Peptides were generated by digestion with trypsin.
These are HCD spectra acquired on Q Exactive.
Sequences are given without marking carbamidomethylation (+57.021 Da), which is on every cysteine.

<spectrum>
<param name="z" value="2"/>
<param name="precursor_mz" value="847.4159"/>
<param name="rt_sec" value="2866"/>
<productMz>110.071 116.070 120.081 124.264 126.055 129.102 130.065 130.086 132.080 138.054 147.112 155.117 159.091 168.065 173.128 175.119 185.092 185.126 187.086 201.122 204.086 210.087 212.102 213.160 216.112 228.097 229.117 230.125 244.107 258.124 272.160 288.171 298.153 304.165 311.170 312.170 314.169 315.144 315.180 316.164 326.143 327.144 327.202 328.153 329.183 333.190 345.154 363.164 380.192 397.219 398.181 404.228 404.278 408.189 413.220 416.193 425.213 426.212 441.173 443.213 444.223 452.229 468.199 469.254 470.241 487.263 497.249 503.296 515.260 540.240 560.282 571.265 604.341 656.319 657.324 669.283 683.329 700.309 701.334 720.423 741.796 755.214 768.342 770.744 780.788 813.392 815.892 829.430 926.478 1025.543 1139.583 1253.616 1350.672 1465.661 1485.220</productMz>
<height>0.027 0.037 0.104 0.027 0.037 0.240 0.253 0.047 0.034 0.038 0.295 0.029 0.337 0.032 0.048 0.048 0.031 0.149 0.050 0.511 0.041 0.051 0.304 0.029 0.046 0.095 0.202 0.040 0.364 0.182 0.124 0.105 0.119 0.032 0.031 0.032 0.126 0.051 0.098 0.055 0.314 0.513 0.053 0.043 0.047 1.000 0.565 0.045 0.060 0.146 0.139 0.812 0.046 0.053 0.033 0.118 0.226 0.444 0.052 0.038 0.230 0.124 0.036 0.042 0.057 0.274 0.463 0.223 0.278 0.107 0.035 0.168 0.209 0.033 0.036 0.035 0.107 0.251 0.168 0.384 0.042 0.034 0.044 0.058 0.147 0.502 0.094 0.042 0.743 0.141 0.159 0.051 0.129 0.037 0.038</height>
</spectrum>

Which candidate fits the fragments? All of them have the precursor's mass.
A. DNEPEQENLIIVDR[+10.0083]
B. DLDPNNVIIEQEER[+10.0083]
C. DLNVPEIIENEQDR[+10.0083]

DLDPNNVIIEQEER[+10.0083], labeled B.

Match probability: 99%
Ion assignments:
926.478 → y7
201.122 → a2
813.392 → y6
326.143 → internal PNN
700.309 → y5
425.213 → internal PNNV
229.117 → b2
571.265 → y4
1139.583 → y9
185.126 → y1
1025.543 → y8
1350.672 → y11
314.169 → y2
327.202 → internal NVI
441.173 → internal DPNN
1253.616 → y10
768.342 → b7
443.213 → y3
669.283 → b6